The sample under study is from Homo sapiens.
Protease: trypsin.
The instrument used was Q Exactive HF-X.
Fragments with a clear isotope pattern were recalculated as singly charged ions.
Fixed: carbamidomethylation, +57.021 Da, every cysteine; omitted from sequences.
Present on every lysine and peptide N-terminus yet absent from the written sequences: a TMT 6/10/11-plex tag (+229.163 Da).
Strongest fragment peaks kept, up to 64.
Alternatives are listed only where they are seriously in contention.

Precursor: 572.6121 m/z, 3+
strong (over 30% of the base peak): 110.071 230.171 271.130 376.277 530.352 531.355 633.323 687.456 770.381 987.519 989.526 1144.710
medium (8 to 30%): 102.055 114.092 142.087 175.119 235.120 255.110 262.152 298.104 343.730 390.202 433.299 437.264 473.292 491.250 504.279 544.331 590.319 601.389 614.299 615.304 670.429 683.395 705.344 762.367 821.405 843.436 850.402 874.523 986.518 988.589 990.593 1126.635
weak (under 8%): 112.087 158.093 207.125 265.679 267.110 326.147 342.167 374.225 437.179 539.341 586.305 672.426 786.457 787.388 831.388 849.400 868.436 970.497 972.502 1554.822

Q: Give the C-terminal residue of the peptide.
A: R (arginine).

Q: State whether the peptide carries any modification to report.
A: No, there is none to report.

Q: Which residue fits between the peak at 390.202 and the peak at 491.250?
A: With a residue mass of 101.048, threonine (T) matches the gap of 101.048.

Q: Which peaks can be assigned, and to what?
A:
175.119	y1
262.152	y2
504.279	y4
633.323	y5
770.381	y6
390.202	b1
491.250	b2
590.319	b3
705.344	b4
762.367	b5
849.400	b6
158.093	y1-NH3
850.402	y7-NH3
831.388	b6-H2O
821.405	a6
102.055	E immonium
110.071	H immonium
112.087	R-NH3 immonium
230.171	cleaved tag

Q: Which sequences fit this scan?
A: {"CTVDGSPHELESR": 0.99}

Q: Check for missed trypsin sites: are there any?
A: None present.

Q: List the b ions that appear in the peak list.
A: b1, b2, b3, b4, b5 and b6.

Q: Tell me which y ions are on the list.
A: y1, y2, y4, y5 and y6.

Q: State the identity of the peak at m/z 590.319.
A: m/z 590.319 represents b3, namely the first 3 residues (CTV), charge 1+.